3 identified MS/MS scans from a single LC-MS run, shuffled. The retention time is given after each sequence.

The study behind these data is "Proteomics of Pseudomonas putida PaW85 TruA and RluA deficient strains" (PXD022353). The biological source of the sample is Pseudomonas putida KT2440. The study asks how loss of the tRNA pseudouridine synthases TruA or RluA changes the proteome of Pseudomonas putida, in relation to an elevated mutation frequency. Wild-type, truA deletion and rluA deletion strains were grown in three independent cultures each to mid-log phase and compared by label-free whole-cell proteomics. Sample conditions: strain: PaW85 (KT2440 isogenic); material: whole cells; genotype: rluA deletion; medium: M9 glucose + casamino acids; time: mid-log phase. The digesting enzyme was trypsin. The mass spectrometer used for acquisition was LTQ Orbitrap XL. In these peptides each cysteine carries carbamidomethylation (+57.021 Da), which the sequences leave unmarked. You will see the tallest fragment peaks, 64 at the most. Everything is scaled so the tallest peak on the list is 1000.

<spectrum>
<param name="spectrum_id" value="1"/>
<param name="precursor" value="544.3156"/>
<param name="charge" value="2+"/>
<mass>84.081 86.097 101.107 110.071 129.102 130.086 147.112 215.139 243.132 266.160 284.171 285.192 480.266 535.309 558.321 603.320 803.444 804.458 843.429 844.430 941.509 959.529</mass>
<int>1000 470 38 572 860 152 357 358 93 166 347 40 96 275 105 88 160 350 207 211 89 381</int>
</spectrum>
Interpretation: KGVTVGYVHK (99%)
Interpreted peaks: 147.11 (y1), 284.17 (y2), 603.32 (y5), 803.44 (y7), 959.53 (y9), 480.27 (y9^2), 285.19 (b3), 804.46 (b8), 941.51 (b9), 129.10 (y1-H2O), 130.09 (y1-NH3), 266.16 (y2-H2O), 101.11 (a1), 535.31 (prec-H2O^2), 84.08 (imm(K-NH3)), 110.07 (imm(H))
Recorded at 41.0 min

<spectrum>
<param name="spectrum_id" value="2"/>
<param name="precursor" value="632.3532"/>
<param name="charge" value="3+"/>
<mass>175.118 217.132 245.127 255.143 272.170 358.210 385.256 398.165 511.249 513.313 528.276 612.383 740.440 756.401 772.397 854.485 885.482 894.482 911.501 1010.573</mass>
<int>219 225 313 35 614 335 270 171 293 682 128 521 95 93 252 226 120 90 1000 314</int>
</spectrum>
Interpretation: IGNSGVPFLVGNQVQLPR (99%)
Interpreted peaks: 175.12 (y1), 272.17 (y2), 385.26 (y3), 513.31 (y4), 612.38 (y5), 740.44 (y6), 854.49 (y7), 911.50 (y8), 1010.57 (y9), 528.28 (b6), 772.40 (b8), 885.48 (b9), 255.14 (y2-NH3), 894.48 (y8-NH3), 511.25 (b6-NH3), 217.13 (internal-PF-CO), 245.13 (internal-PF), 358.21 (internal-PFL)
Recorded at 187.2 min

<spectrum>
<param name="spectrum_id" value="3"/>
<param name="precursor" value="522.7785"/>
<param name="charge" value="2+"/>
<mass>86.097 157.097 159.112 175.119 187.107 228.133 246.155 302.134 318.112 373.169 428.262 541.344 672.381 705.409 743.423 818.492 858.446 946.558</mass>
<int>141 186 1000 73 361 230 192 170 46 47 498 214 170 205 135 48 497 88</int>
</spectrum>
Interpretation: SVDAMIPVGR (99%)
Interpreted peaks: 175.12 (y1), 428.26 (y4), 541.34 (y5), 672.38 (y6), 743.42 (y7), 858.45 (y8), 187.11 (b2), 302.13 (b3), 373.17 (b4), 159.11 (a2), 157.10 (internal-VG), 318.11 (internal-DAM), 86.10 (imm(L/I))
Recorded at 111.6 min